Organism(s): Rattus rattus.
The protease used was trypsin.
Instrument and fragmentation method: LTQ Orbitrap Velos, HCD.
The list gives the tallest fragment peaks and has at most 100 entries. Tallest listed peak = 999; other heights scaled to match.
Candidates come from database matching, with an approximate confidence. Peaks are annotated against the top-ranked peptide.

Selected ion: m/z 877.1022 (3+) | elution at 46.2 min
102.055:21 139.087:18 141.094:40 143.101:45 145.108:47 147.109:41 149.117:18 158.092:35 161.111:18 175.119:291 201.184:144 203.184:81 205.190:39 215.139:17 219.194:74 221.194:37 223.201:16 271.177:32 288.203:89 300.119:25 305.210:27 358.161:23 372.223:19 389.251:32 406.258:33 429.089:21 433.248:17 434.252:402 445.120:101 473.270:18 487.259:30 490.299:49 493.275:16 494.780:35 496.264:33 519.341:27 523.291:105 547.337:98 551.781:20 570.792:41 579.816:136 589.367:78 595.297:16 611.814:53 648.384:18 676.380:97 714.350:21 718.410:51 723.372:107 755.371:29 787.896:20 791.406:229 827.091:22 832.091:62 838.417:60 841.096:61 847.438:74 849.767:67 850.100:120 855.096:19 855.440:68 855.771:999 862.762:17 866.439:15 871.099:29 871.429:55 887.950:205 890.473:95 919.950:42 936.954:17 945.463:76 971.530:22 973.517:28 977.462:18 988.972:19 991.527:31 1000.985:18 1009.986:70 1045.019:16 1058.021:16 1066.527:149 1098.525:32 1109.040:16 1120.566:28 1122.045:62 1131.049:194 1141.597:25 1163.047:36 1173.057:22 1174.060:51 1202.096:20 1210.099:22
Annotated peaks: parent-CH4SO+++ at 855.77, b1 at 434.25, y1 at 175.12, b4 at 791.41, y16-CH4SO++ at 887.95, y19-CH4SO++ at 1066.53, y10-CH4SO++ at 579.82, y13-CH4SO++ at 723.37, b2 at 547.34, b3 at 676.38, b5 at 890.47, y2 at 288.20, y5 at 589.37, y17-CH4SO++ at 945.46, parent-NH3+++ at 871.43, y10++ at 611.81, y6 at 718.41, y4 at 490.30, y16++ at 919.95, b18-NH3++ at 1163.05, y1-NH3 at 158.09, y8++ at 494.78, a1 at 406.26, y3 at 389.25, y2-NH3 at 271.18, y19++ at 1098.53, b6 at 991.53, y13++ at 755.37, parent-H2O+++ at 871.10, b6-H2O at 973.52, b7 at 1120.57, a2 at 519.34, cleaved tag at 305.21, int LED at 358.16, y8-NH3 at 971.53, E immonium at 102.06, y3-NH3 at 372.22, y4-NH3 at 473.27, y17++ at 977.46, a3 at 648.38
Possible identities:
#1 [+304.2054]-ELEDVTESAESM[+15.9949]NREVTTLR (prob. 99%)
Mods: an iTRAQ 8-plex tag on the N-terminus and oxidation on M12; Chemical formula: C100[13C]7H181N30[15N]O43S; Theoretical neutral mass: 2628.2855 Da; Explained intensity: 63%; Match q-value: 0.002; Protein match: Myosin heavy chain 14 (Myh14, A0A8I6A9A3); Order not fixed by the main ion series: S8-E10, S11-M12, N13-R14